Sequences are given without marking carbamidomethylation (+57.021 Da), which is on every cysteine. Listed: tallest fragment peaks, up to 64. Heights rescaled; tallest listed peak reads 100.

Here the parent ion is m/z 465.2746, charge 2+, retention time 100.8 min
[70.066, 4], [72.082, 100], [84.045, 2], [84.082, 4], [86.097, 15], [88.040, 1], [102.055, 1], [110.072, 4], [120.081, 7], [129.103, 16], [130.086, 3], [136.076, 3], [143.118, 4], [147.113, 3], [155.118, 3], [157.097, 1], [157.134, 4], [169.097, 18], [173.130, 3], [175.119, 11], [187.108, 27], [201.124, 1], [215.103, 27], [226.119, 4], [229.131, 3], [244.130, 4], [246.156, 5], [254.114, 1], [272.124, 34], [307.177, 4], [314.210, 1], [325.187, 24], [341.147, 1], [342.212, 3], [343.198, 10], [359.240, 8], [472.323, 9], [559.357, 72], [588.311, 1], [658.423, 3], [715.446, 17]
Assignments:
175.119 → y(1) +R
246.156 → y(2) +A
359.240 → y(3) +L
472.323 → y(4) +L
559.357 → y(5) +S
658.423 → y(6) +V
715.446 → y(7) +G
215.103 → b(2) +VD
272.124 → b(3) +G
229.131 → y(2)-NH3
342.212 → y(3)-NH3
254.114 → b(3)-H2O
187.108 → a(2)
244.130 → a(3)
129.103 → internal-GV-CO
157.097 → internal-GV
173.130 → internal-SL-CO
201.124 → internal-SL
314.210 → internal-SLL
72.082 → imm. V
86.097 → imm. L/I
88.040 → imm. D
First choice: VDGVSLLAR 0.99
Chemical formula: C40H72N12O13
Calculated mass: 928.5342 Da
Precursor error: +0.5 ppm
Explained intensity: 78%
Bonds covered: 7 of 8
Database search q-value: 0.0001
Residues whose order the peaks leave open: V1-D2

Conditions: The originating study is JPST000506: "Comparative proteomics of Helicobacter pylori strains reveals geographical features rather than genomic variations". Sample details: organism: Helicobacter pylori. Peptides were produced with trypsin as the protease.